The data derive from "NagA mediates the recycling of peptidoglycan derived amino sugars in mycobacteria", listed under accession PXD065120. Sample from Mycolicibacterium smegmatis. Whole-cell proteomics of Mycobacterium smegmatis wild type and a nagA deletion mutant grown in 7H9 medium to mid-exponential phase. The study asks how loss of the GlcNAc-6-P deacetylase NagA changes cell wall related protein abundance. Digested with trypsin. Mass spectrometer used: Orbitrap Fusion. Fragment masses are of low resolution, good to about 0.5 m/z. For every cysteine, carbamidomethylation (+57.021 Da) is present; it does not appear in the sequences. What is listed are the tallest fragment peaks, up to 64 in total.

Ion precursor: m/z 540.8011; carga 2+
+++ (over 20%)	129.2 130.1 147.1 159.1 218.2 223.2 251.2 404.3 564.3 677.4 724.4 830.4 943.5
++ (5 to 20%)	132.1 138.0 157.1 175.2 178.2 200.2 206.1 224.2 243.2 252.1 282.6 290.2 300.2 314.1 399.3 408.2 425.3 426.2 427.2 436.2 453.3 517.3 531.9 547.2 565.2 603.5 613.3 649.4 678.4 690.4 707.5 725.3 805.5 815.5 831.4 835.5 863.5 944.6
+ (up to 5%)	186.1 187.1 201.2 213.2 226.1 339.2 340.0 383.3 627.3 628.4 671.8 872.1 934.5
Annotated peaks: 147.1 -> y_1 +K, 218.2 -> y_2 +A, 404.3 -> y_3 +W, 517.3 -> y_4 +I, 830.4 -> y_8, 943.5 -> y_9 +L, 251.2 -> b_2 +HL, 436.2 -> b_5 +GGA, 564.3 -> b_6 +Q, 677.4 -> b_7 +I, 863.5 -> b_8 +W, 934.5 -> b_9 +A, 129.2 -> y_1-H2O, 130.1 -> y_1-NH3, 200.2 -> y_2-H2O, 290.2 -> b_3-H2O, 223.2 -> a_2, 649.4 -> a_7, 835.5 -> a_8, 531.9 -> precursor-H2O^2, 159.1 -> imm W, 565.2 -> b_6+i, 678.4 -> b_7+i, 831.4 -> y_8+i, 944.6 -> y_9+i
Top hit: HLGGAQIWAK
Reliability: firm
PTMs: none
Formula: C50H77N15O12
Theoretical neutral mass: 1079.5876 Da
Mass error: +0.0 ppm
Intensity explained: 68%
Taxon: Mycolicibacterium smegmatis
Measured neutral mass: 1079.588 Da
Order not shown by the fragments: G3-A5